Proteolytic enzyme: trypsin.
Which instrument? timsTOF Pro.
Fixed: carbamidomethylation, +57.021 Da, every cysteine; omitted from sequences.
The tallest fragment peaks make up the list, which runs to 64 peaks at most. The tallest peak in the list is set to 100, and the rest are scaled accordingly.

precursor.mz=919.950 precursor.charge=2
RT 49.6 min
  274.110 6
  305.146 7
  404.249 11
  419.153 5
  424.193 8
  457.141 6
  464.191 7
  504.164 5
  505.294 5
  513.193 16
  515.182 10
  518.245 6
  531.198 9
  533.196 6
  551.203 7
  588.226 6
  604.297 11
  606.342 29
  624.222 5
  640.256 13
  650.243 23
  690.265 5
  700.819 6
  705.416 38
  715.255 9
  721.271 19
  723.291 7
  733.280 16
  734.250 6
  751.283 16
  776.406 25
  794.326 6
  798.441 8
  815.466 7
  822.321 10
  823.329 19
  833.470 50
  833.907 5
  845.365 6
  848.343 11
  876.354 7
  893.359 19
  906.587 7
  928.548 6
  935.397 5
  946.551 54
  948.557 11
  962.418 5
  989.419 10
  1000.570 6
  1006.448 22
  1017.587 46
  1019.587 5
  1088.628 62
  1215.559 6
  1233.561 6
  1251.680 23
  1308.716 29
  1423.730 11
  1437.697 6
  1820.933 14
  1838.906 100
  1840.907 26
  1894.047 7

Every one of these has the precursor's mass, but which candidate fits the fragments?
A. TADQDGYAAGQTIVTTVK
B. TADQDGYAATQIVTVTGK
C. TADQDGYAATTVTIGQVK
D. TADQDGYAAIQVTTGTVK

D, TADQDGYAAIQVTTGTVK.

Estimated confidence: 99%
Fragment ions: 404.249: y4, 505.294: y5, 513.193: b5-H2O, 531.198: b5, 588.226: b6, 606.342: y6, 705.416: y7, 723.291: a7, 733.280: b7-H2O, 734.250: b7-NH3, 751.283: b7, 776.406: y15^2, 794.326: a8, 815.466: y8-H2O, 822.321: b8, 833.470: y8, 833.907: y16^2, 893.359: b9, 928.548: y9-H2O, 946.551: y9, 989.419: b10-NH3, 1000.570: y10-NH3, 1006.448: b10, 1017.587: y10, 1088.628: y11, 1215.559: b12-H2O, 1233.561: b12, 1251.680: y12, 1308.716: y13, 1423.730: y14, 1838.906: prec